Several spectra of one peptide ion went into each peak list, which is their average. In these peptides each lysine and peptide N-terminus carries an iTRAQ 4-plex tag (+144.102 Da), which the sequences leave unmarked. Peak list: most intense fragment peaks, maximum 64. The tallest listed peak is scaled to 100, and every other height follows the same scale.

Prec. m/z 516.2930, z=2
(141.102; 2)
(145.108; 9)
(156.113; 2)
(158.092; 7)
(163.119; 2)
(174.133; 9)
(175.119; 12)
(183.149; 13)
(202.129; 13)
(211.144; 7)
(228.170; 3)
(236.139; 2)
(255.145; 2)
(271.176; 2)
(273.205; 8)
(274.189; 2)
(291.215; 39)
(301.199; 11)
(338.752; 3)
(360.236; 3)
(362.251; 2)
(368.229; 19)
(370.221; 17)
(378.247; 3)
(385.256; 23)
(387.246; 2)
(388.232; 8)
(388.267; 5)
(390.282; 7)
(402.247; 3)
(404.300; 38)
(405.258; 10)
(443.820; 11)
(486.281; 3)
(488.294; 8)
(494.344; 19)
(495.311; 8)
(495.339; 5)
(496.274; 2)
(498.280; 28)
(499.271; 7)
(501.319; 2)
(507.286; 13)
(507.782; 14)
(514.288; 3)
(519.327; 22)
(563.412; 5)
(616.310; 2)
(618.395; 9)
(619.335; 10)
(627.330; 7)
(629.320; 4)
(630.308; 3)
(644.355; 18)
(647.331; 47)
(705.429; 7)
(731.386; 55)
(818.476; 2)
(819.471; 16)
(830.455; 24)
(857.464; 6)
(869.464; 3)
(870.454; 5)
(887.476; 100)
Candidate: GVSQMPLR (prob. 99%)
Mods: only the fixed ones; Calculated monoisotopic mass: 1030.5715 Da; Intensity explained: 50%; Backbone bonds with an ion: 5 of 7
Fragment matches: {"y1": 175.119, "y3": 385.256, "y5": 644.355, "y6": 731.386, "y7": 830.455, "b1": 202.129, "b2": 301.199, "b3": 388.232, "b5": 647.331, "b7": 857.464, "y1-17": 158.092, "y2-17": 271.176, "y3-17": 368.229, "y5-17": 627.330, "b3-18": 370.221, "b4-18": 498.280, "b5-18": 629.320, "b5-17": 630.308, "a2": 273.205, "a3": 360.236, "a5": 619.335, "precursor-18(2+)": 507.286, "precursor-17(2+)": 507.782, "int. PL-28": 183.149, "int. PL": 211.144, "intact tag": 145.108}

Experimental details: Sampled organism(s): Plasmodium falciparum. Precursor fragmentation: HCD.